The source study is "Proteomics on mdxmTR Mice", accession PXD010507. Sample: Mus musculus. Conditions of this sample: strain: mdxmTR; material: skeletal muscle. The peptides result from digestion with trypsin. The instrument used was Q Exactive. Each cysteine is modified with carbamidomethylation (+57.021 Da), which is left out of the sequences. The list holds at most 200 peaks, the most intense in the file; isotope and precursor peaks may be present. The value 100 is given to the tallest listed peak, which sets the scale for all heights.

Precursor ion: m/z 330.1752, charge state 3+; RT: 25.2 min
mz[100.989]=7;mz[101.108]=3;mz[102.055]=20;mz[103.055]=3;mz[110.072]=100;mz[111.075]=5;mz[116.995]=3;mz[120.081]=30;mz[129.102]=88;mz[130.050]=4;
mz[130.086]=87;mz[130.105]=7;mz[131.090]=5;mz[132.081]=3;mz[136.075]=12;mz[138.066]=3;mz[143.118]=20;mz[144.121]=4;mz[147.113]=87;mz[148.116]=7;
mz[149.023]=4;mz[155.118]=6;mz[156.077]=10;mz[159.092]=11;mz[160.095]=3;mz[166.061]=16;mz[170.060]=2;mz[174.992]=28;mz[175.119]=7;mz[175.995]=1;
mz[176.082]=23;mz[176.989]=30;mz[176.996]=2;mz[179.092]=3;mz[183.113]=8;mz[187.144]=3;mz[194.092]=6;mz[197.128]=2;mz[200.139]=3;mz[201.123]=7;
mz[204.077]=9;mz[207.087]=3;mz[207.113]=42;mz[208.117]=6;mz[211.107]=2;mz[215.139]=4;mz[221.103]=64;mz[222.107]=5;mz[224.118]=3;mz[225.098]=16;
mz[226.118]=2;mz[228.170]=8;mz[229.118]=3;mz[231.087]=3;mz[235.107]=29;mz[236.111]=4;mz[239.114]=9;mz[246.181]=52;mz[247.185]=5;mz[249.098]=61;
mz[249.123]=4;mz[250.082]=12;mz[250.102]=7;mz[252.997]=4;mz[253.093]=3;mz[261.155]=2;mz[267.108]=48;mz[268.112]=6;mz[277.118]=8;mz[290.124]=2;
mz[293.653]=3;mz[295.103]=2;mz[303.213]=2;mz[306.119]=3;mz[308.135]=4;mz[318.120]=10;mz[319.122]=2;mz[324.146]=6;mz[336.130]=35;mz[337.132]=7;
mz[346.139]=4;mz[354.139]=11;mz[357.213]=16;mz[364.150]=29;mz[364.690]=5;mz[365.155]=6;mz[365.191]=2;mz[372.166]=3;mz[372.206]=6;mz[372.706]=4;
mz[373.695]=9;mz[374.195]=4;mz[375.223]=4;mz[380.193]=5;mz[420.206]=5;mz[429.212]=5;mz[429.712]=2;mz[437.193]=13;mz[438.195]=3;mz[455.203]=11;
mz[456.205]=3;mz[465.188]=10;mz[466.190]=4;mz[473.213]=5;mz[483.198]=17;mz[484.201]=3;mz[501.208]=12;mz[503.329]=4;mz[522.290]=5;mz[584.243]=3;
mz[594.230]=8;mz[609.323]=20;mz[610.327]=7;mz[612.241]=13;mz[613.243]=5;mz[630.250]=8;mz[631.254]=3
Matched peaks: 101.108 = imm. K, 102.055 = imm. E, 110.072 = imm. H, 111.075 = imm. H isotope, 120.081 = imm. F, 129.102 = y1-H2O, 130.086 = y1-NH3, 130.105 = y1-H2O isotope, 131.090 = y1-NH3 isotope, 147.113 = y1, 148.116 = y1 isotope, 215.139 = a2, 228.170 = y2-H2O, 246.181 = y2, 247.185 = y2 isotope, 336.130 = internal-EHS-H2O, 337.132 = internal-EHS-H2O isotope, 346.139 = internal-SFE-H2O, 354.139 = internal-EHS, 357.213 = y3-H2O, 364.150 = internal-SFE, 364.690 = y6-H2O++, 365.155 = internal-SFE isotope, 365.191 = y6-H2O++ isotope, 372.166 = internal-HSF, 373.695 = y6++, 374.195 = y6++ isotope, 375.223 = y3, 380.193 = b3, 429.212 = y7-H2O++, 429.712 = y7-H2O++ isotope, 501.208 = internal-EHSF, 522.290 = y4, 609.323 = y5, 610.327 = y5 isotope
Leading candidate: IEHSFEVK
Conf.: confident, 99%
Calculated monoisotopic mass: 987.5025 Da | Precursor error: +1.2 ppm | Backbone bonds with an ion: 6 of 7 | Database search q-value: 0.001 | Neutral mass: 987.504 Da | Residues whose order the peaks leave open: I1-E2